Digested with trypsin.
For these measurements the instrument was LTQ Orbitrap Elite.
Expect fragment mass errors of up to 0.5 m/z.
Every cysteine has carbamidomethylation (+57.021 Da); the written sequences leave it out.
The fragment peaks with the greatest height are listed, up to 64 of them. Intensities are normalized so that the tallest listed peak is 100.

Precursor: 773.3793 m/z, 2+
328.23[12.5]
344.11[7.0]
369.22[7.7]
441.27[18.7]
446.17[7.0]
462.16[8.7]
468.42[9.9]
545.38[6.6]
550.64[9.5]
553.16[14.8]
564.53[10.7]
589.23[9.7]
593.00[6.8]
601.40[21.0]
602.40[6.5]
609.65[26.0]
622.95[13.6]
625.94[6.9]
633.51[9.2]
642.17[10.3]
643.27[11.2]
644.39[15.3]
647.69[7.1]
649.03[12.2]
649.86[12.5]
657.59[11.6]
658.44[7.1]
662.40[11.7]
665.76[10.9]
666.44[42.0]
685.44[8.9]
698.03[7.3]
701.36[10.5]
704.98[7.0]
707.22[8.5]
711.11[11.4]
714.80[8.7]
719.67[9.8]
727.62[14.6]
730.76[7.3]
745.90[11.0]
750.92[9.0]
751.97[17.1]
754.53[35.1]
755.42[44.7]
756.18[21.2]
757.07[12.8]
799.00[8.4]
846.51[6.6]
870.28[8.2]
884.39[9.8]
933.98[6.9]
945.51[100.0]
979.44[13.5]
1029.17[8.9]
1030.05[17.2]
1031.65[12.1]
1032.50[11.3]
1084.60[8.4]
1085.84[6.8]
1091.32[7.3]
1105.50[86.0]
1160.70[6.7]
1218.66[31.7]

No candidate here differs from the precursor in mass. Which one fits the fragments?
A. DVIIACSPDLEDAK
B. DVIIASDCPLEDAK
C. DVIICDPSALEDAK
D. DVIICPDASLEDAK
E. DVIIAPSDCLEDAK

The answer is D. b and y ions with a match: 9 for A, 10 for B, 11 for C, 14 for D and 9 for E.

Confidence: very high, 99%
Peaks accounted for: y4 462.16; y6 662.40; y9 945.51; y10 1105.50; y11 1218.66; y12^2 666.44; b3 328.23; b4 441.27; b5 601.40; b8 884.39; b10 1084.60; y6-H2O 644.39; b5+i 602.40